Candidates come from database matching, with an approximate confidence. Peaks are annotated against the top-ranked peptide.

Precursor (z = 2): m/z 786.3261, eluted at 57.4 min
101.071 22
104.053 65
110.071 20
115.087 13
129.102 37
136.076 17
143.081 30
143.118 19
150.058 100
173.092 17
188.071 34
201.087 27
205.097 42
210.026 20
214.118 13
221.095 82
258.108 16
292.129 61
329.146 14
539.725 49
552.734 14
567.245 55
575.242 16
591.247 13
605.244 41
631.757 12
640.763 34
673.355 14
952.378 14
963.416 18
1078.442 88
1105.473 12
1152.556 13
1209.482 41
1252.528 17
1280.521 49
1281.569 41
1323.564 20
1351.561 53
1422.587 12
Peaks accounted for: 101.071 = immonium Q; 104.053 = immonium M; 115.087 = int AA-CO; 136.076 = immonium Y; 143.081 = int AA; 150.058 = y1; 173.092 = a2; 201.087 = b2; 214.118 = int AAA; 221.095 = y2; 258.108 = int EQ; 292.129 = y3; 329.146 = b3; 539.725 = b9(2+); 605.244 = b10(2+); 631.757 = b11-H2O(2+); 640.763 = b11(2+); 963.416 = b8; 1078.442 = b9; 1209.482 = b10; 1252.528 = a11; 1280.521 = b11; 1323.564 = a12; 1351.561 = b12; 1422.587 = b13
Possible sequences:
#1 AEQAERYDDMAAAM | near certain, 99%
Modified residues: none
Share of listed intensity explained: 72%
Cleavages seen: 8 of 13
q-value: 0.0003
Measured neutral mass: 1570.638 Da
Specificity: one end was not made by the enzyme
Order taken from the database: A1-E2, A4-D8

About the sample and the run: The sample was obtained from Homo sapiens. Recorded for this sample: material: prefrontal cortex, sarkosyl-insoluble filament extract; clinical group: FTLD-TDP type C; extract: sarkosyl-insoluble, chymotrypsin digest; fraction: 1. Protease used: chymotrypsin. Note that the data were acquired on Q Exactive Plus with HCD fragmentation.